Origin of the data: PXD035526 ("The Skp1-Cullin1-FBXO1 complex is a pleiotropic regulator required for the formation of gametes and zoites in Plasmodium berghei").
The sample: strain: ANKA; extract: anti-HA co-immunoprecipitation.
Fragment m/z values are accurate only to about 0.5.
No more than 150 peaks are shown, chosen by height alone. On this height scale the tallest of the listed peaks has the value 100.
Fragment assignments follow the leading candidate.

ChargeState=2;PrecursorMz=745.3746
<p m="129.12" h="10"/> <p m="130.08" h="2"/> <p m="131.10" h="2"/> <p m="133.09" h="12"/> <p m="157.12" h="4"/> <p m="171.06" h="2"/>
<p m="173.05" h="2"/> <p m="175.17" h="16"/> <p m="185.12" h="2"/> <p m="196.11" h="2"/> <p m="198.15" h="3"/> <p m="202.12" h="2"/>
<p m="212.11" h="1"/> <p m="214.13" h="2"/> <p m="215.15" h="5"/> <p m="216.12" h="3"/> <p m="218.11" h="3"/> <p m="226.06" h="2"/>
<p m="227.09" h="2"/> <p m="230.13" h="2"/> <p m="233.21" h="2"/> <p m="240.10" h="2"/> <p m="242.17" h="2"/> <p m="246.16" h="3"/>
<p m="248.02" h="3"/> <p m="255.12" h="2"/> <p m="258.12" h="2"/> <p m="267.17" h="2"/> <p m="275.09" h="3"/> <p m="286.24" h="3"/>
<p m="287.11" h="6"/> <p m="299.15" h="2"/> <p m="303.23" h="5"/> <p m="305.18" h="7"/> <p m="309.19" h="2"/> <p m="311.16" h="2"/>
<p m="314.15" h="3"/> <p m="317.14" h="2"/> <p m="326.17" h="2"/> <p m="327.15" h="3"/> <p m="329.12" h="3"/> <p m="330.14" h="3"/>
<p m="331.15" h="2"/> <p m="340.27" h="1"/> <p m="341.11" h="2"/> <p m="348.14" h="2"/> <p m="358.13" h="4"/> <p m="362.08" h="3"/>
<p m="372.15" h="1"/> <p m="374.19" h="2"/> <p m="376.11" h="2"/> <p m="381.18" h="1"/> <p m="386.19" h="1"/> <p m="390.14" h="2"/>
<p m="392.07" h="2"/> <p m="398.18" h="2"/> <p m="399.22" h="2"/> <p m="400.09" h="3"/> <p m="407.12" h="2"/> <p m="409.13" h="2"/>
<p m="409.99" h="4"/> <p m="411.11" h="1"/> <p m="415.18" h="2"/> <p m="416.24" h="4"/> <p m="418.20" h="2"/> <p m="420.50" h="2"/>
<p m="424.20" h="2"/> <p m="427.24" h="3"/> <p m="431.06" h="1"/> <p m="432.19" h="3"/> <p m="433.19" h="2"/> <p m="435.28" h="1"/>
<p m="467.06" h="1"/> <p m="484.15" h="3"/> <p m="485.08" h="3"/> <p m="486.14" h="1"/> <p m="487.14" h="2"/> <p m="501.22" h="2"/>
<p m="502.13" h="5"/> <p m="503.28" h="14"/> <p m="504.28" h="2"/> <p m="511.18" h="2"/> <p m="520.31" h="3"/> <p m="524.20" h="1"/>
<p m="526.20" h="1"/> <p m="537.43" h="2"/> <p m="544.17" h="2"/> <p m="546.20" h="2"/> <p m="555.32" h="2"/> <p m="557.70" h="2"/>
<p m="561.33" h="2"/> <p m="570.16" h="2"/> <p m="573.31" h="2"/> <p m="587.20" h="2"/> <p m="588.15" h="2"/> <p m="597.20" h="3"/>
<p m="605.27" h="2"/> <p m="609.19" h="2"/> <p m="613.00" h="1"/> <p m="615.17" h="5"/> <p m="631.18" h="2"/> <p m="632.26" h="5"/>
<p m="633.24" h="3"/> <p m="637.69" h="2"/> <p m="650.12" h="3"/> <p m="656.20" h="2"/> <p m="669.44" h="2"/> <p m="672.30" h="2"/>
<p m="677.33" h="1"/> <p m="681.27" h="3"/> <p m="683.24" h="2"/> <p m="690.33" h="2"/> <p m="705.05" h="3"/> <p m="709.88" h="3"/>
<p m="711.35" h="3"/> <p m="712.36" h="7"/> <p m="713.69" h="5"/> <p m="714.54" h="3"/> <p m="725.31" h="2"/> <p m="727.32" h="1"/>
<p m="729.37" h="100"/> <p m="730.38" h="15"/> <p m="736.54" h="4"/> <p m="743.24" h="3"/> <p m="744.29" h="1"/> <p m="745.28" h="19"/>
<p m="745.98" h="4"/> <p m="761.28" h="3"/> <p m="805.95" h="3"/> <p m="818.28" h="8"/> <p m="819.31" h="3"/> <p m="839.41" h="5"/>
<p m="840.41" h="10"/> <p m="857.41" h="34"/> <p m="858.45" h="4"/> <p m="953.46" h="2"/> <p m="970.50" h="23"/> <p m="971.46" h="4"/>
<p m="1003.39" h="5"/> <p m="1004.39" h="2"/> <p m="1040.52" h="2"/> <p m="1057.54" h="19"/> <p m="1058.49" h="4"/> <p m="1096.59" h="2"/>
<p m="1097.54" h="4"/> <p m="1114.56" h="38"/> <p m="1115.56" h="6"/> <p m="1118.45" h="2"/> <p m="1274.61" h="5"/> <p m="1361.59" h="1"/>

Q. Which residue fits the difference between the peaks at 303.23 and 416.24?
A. The step is 113.01; leucine or isoleucine (L/I) has residue mass 113.08 and matches it.

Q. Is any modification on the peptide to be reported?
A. Yes. Mods: carbamidomethylation on C4.

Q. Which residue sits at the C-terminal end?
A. It is arginine (R).

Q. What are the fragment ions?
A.
129.12	b(2)
157.12	y(1)-H2O
175.17	y(1)
286.24	y(2)-NH3
303.23	y(2)
358.13	b(4)-H2O
376.11	b(4)
399.22	y(3)-NH3
415.18	b(5)-H2O
416.24	y(3)
502.13	b(6)-H2O
503.28	y(4)
504.28	y(4)+i
615.17	b(7)-H2O
632.26	y(5)
633.24	b(7)
711.35	y(6)-H2O
712.36	y(6)-NH3
729.37	y(6)
730.38	y(6)+i
743.24	b(8)-H2O
761.28	b(8)
839.41	y(7)-H2O
840.41	y(7)-NH3 or b(9)-H2O
857.41	y(7)
970.50	y(8)
971.46	y(8)+i
1040.52	y(9)-NH3
1057.54	y(9)
1058.49	y(9)+i
1096.59	y(10)-H2O
1097.54	y(10)-NH3
1114.56	y(10)
1115.56	y(10)+i
1274.61	y(11)

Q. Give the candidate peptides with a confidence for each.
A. AGSC[Carbamidomethyl]GSLQPESIKR
Confidence in the match: confident, 99%